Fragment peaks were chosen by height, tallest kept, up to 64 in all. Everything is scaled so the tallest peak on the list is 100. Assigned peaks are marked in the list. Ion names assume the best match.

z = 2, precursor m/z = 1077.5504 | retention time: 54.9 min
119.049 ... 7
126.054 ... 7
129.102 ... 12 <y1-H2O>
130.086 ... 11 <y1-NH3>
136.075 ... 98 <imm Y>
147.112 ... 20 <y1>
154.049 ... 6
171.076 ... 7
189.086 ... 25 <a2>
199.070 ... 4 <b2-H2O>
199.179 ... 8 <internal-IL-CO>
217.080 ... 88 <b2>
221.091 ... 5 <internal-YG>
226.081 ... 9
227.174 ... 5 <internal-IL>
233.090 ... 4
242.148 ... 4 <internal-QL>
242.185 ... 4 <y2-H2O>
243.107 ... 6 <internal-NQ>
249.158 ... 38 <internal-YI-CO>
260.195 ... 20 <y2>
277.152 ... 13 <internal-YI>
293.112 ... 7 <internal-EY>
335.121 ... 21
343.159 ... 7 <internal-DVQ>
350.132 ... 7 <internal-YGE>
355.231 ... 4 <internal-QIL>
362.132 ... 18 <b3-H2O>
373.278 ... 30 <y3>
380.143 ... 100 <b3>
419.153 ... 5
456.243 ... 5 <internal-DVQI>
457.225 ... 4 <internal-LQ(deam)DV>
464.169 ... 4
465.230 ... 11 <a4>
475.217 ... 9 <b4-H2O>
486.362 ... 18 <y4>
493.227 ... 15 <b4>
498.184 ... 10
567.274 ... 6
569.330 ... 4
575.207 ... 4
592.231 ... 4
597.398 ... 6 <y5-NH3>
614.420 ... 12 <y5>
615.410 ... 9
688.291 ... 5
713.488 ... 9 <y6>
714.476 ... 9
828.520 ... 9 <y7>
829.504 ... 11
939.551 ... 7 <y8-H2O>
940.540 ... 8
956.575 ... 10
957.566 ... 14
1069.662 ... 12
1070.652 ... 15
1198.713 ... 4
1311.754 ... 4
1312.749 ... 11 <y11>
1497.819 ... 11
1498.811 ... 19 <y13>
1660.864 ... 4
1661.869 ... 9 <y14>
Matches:
#1 SEYIYGENQLQ(deam)DVQILLK	tentative
#2 SEYIYGENQ(deam)LQDVQILLK	speculative
#3 SEYIYGENQLQDVQ(deam)ILLK	speculative
#4 SEYIYGENQLQDVQILLK isolated at M+1	speculative
Precursor neutral mass: 2153.086 Da

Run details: The sample comes from Homo sapiens. The peptides result from digestion with trypsin. The peptide ions were fragmented by HCD.